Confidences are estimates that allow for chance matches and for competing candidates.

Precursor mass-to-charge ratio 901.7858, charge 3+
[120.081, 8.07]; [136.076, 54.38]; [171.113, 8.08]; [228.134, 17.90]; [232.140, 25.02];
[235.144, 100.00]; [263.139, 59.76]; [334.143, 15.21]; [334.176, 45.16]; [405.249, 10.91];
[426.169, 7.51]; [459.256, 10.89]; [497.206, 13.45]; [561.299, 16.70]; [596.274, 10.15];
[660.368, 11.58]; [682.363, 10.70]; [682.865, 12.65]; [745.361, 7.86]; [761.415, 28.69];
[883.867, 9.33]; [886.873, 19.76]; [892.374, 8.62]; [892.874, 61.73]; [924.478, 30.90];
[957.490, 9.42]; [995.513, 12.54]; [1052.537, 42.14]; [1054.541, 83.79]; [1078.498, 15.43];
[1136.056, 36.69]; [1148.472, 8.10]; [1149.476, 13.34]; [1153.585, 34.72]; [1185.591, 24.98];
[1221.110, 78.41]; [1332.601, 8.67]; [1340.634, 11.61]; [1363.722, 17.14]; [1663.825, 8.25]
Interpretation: YVAVM[Dioxidation]PPHIGDQPLTGAYTVTLDGR (fairly confident)
Molecular formula: C120H187N31O38S
Calculated monoisotopic mass: 2702.3374 Da
Backbone bonds with an ion: 15 of 24
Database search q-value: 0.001
Protein: Flavin reductase (NADPH) (BLVRB, P30043)
Fragment assignments:
136.08 immonium Y
171.11 internal VA
232.14 y2
235.14 a2
263.14 b2
334.14 internal AVM[Dioxidation]
334.18 b3
561.30 y5
596.27 b5
660.37 y6
682.36 y13²⁺
682.87 y13²⁺ iso1
761.42 y7
924.48 y8
957.49 y18²⁺
995.51 y9
1052.54 y10
1054.54 y20²⁺
1136.06 y21²⁺
1153.59 y11
1185.59 y22²⁺
1221.11 y23²⁺
1340.63 b12
1363.72 y13
1663.83 y16

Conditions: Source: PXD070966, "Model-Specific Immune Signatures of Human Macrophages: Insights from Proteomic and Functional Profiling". The sample is from Homo sapiens. Conditions of this sample: material: PBMC-derived macrophages; treatment: IFN-gamma; dose: 10 ng/mL; time: 48 h; medium: RPMI-1640 with 5% human serum and M-CSF. Proteins were subjected to digestion with trypsin. Instrument used: Orbitrap Exploris 480. Fragmentation used: HCD.